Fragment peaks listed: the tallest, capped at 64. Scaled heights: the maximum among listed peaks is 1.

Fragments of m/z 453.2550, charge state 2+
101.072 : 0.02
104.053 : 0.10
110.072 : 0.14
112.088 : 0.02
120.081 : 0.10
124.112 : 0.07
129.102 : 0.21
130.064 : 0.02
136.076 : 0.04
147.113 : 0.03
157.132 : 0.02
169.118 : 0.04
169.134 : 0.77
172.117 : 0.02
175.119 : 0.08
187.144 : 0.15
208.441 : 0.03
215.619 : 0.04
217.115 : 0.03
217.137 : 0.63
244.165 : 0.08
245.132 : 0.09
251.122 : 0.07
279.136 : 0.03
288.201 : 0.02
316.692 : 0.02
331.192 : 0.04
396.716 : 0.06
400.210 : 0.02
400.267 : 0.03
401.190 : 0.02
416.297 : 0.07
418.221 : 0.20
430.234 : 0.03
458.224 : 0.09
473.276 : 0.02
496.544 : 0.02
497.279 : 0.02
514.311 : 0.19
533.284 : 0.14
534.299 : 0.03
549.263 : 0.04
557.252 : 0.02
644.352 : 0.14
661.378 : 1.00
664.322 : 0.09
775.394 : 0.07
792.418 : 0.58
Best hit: IMFNRPK
Confidence: secure
Modified residues: none
Formula: C41H68N12O9S
Error: +0.2 ppm
Explained intensity: 63%
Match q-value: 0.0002
From protein: Enoyl-CoA delta isomerase 2 (ECI2, O75521)
Residues: 153-159
Taxon: Homo sapiens
Measured neutral mass: 904.495 Da
Stretches of unproven order: none
Fragment matches:
101.072 : 0.02 none
104.053 : 0.10 immonium M
110.072 : 0.14 none
112.088 : 0.02 immonium R-NH3
120.081 : 0.10 immonium F
124.112 : 0.07 none
129.102 : 0.21 y1-H2O
130.064 : 0.02 none
136.076 : 0.04 none
147.113 : 0.03 y1
157.132 : 0.02 none
169.118 : 0.04 none
169.134 : 0.77 none
172.117 : 0.02 none
175.119 : 0.08 none
187.144 : 0.15 none
208.441 : 0.03 none
215.619 : 0.04 none
217.115 : 0.03 none
217.137 : 0.63 a2
244.165 : 0.08 y2
245.132 : 0.09 b2
251.122 : 0.07 none
279.136 : 0.03 none
288.201 : 0.02 none
316.692 : 0.02 none
331.192 : 0.04 y5²⁺
396.716 : 0.06 y6²⁺
400.210 : 0.02 none
400.267 : 0.03 y3
401.190 : 0.02 none
416.297 : 0.07 none
418.221 : 0.20 int. FNR
430.234 : 0.03 none
458.224 : 0.09 none
473.276 : 0.02 none
496.544 : 0.02 none
497.279 : 0.02 y4-NH3
514.311 : 0.19 y4
533.284 : 0.14 none
534.299 : 0.03 none
549.263 : 0.04 int. MFNR
557.252 : 0.02 none
644.352 : 0.14 y5-NH3
661.378 : 1.00 y5
664.322 : 0.09 none
775.394 : 0.07 y6-NH3
792.418 : 0.58 y6

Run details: The sample under study is from Homo sapiens. Recorded for this sample: run type: fraction series; material: kidney cortex biopsy, pooled; fraction: gel slice 15. Protein digestion was performed with trypsin. Measurements were performed with Q Exactive HF as the instrument.